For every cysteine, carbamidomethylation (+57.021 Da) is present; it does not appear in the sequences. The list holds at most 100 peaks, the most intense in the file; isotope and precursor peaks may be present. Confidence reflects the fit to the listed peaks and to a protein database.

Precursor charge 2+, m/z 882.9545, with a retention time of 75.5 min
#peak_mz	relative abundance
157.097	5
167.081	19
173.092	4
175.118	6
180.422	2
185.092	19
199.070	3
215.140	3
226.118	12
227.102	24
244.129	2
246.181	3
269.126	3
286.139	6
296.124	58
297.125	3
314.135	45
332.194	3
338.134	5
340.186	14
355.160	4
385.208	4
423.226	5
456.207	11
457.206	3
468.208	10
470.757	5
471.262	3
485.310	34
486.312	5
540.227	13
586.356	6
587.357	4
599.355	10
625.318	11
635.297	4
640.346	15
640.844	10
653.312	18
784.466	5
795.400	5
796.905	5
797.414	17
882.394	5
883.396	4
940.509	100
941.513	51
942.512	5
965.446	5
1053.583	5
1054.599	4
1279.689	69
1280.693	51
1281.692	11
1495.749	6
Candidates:
#1 TAPSEPEIPQETPQLK	0.90
Modifications: none
Chemical formula: C77H125N19O28
Calculated monoisotopic mass: 1763.8941 Da
Matched intensity: 85%
Backbone bonds with an ion: 7 of 15
Source protein: Uncharacterized protein (SPO1407, Q5LTK7)
Protein positions: 2-17
Organism: Ruegeria pomeroyi
Identified fragments: 157.097 PS-CO internal, 167.081 PS-H2O internal, 173.092 b_2, 185.092 PS internal, 226.118 PQ internal, 227.102 EP internal, 296.124 PSE-H2O internal, 297.125 PSE-H2O internal 13C, 314.135 PSE internal, 340.186 PEI internal, 355.160 PQE internal, 456.207 PQET internal, 457.206 PQET internal 13C, 468.208 b_5-H2O, 470.757 y_8++, 471.262 y_8++ 13C, 485.310 y_4, 486.312 y_4 13C, 540.227 PSEPE internal, 586.356 y_5, 587.357 y_5 13C, 640.346 y_11++, 640.844 y_11++ 13C, 653.312 PSEPEI internal, 796.905 y_14++, 940.509 y_8, 941.513 y_8 13C, 942.512 y_8 13C2, 1053.583 y_9, 1279.689 y_11, 1280.693 y_11 13C, 1281.692 y_11 13C2, 1495.749 y_13

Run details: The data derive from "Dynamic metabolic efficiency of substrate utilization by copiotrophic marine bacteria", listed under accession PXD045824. Species in the dataset: Alteromonas macleodii and Ruegeria pomeroyi DSS-3. Sample details: strain: DSS-3; material: cells; medium: acetate. Proteolysis was carried out with trypsin. Data acquired on Orbitrap Fusion.